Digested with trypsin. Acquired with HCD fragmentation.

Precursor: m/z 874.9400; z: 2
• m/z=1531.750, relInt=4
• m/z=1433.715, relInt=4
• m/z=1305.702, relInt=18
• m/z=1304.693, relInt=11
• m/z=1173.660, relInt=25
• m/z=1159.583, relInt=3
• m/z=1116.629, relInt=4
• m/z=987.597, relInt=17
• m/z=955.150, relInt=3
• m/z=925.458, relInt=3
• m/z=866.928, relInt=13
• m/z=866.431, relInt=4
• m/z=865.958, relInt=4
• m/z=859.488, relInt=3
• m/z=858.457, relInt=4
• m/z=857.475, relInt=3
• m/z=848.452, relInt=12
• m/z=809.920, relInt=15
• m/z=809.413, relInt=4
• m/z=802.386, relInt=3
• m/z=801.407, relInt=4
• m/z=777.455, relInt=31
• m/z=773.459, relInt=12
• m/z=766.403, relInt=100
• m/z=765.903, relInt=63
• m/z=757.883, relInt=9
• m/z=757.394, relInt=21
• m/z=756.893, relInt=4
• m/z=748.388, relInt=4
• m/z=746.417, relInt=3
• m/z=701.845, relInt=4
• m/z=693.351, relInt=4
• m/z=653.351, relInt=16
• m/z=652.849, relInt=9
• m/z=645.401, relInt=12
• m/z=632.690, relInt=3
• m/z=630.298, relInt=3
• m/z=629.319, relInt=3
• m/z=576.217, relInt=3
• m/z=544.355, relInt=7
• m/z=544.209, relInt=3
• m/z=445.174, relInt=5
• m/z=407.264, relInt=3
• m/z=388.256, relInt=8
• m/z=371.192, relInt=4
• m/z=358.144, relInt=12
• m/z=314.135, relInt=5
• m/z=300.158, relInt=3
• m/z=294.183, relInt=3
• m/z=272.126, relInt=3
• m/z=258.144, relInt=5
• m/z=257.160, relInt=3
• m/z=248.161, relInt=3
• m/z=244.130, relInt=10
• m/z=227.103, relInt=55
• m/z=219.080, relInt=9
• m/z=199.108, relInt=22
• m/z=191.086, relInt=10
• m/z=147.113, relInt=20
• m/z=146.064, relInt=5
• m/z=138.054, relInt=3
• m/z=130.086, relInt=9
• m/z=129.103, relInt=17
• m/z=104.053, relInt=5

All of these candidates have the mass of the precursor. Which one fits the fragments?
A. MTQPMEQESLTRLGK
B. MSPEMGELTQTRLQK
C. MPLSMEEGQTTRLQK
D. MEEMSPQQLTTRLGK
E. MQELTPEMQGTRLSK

The answer is MSPEMGELTQTRLQK, option B. Matched b and y ions by option: 2 for A, 16 for B, 5 for C, 2 for D and 2 for E.

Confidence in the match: 99%
What each peak is: 147.113 is y1 | 388.256 is y3 | 544.355 is y4 | 645.401 is y5 | 773.459 is y6 | 987.597 is y8 | 1116.629 is y9 | 1173.660 is y10 | 1304.693 is y11 | 652.849 is y11^2 | 1433.715 is y12 | 765.903 is y13^2 | 809.413 is y14^2 | 219.080 is b2 | 445.174 is b4 | 576.217 is b5 | 129.103 is y1-H2O | 130.086 is y1-NH3 | 257.160 is y2-H2O | 258.144 is y2-NH3 | 857.475 is y7-NH3 | 756.893 is y13-H2O^2 | 757.394 is y13-NH3^2 | 191.086 is a2 | 866.431 is precursor-NH3^2 | 314.135 is SPE internal | 358.144 is PEM internal | 544.209 is PEMGE internal | 104.053 is imm M | 766.403 is y13^2 M+1 | 1305.702 is y11 M+1